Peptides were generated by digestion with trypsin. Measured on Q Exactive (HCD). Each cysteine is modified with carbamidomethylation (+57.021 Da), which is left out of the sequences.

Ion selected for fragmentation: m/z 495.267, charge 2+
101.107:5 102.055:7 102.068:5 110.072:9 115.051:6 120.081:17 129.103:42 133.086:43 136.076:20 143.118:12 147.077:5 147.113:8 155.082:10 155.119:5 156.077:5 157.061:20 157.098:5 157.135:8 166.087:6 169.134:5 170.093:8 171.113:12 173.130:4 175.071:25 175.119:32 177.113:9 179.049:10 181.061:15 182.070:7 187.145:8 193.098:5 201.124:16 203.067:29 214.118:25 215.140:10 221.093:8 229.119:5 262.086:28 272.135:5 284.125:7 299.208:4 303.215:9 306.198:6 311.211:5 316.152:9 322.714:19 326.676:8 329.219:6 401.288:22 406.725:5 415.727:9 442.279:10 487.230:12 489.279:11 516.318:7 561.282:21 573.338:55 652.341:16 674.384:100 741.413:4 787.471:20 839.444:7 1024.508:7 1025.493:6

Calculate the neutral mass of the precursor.
The neutral mass is 988.519 Da, from (m/z − 1.00728) × 2.

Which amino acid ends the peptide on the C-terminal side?
Arginine, written R.

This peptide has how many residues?
9 residues.

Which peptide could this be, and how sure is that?
* SDITGDLLR: confident, 99%

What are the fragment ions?
175.119 y1 +R
401.288 y3 +LL
516.318 y4 +D
573.338 y5 +G
674.384 y6 +T
787.471 y7 +I
203.067 b2 +SD
316.152 b3 +I
175.071 a2

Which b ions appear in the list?
b2 and b3.